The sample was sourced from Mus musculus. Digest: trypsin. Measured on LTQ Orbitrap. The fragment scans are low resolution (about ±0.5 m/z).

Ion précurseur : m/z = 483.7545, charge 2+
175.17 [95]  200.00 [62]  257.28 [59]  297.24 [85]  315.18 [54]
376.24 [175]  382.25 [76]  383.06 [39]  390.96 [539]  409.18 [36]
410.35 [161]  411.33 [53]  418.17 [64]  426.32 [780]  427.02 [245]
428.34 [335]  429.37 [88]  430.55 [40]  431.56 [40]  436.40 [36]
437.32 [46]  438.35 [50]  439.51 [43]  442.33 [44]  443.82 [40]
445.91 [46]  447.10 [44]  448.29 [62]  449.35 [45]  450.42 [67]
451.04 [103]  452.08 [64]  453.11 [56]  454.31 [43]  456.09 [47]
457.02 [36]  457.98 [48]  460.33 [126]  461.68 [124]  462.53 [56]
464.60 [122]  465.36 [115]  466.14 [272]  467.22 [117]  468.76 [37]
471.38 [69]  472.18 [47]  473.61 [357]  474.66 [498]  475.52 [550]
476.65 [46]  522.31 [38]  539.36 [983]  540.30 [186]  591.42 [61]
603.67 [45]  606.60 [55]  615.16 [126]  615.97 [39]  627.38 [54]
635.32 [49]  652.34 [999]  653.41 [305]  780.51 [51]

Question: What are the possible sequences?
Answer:
- DAKLYSNR (high, 99%)

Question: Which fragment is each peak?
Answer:
* 175.17 = y1
* 297.24 = b3-H2O
* 315.18 = b3
* 376.24 = y3
* 390.96 = y6²⁺
* 410.35 = b4-H2O
* 426.32 = y7²⁺
* 428.34 = b4
* 429.37 = b4 13C
* 474.66 = precursor-H2O²⁺
* 522.31 = y4-NH3
* 539.36 = y4
* 540.30 = y4 13C
* 591.42 = b5
* 635.32 = y5-NH3
* 652.34 = y5
* 653.41 = y5 13C
* 780.51 = y6